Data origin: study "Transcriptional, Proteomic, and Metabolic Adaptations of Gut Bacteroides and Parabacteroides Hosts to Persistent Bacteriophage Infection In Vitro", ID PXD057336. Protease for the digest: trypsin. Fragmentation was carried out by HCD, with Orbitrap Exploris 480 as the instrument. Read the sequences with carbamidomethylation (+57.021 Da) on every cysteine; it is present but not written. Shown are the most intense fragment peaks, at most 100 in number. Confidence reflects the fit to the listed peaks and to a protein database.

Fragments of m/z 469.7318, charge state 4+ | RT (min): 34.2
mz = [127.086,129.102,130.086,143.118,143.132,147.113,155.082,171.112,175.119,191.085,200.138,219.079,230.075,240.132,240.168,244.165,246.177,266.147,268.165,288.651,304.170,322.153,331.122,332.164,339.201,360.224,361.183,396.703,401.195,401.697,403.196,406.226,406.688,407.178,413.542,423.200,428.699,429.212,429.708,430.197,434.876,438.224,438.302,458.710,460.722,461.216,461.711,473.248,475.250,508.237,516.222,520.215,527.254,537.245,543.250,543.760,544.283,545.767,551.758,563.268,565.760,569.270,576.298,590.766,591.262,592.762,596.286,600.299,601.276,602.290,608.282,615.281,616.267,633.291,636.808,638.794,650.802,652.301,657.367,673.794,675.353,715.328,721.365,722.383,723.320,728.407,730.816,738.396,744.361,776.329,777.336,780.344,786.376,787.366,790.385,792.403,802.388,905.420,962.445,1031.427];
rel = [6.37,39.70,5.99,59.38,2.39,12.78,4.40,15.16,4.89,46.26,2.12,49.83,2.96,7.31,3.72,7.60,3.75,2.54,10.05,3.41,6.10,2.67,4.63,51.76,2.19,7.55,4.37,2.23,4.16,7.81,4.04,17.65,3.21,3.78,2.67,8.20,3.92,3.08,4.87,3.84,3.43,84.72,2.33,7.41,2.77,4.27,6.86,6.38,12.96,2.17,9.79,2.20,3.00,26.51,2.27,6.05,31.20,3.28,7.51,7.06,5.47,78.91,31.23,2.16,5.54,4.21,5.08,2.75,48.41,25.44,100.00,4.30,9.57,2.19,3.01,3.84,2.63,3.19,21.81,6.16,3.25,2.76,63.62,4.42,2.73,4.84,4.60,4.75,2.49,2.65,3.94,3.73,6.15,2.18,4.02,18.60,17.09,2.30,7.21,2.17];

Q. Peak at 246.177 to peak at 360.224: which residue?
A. The observed gap, 114.047, agrees with the residue mass of asparagine (N), 114.043.

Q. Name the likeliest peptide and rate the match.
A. AVTRGDGEKGDDVTDNVK
Match confidence: near certain, 99%

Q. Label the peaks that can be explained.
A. 147.113 = y1, 246.177 = y2, 360.224 = y3, 475.250 = y4, 576.298 = y5, 288.651 = y5²⁺, 790.385 = y7, 905.420 = y8, 962.445 = y9, 545.767 = y10²⁺, 638.794 = y12²⁺, 569.270 = y16³⁺, 602.290 = y17³⁺, 171.112 = b2, 600.299 = b6, 786.376 = b8, 543.760 = b11²⁺, 601.276 = b12²⁺, 650.802 = b13²⁺, 129.102 = y1-H2O, 130.086 = y1-NH3, 592.762 = b12-NH3²⁺, 143.118 = a2, 244.165 = a3, 230.075 = GDG internal, 331.122 = TDN internal
Apparently also in the isolation window: M(ox)AIANTM(ox)R, 2+, precursor 470.22. Ions: 175.119 = y1, 219.079 = b2, 322.153 = y2, 332.164 = b3, 423.200 = y3, 537.245 = y4, 608.282 = y5, 721.365 = y6, 792.403 = y7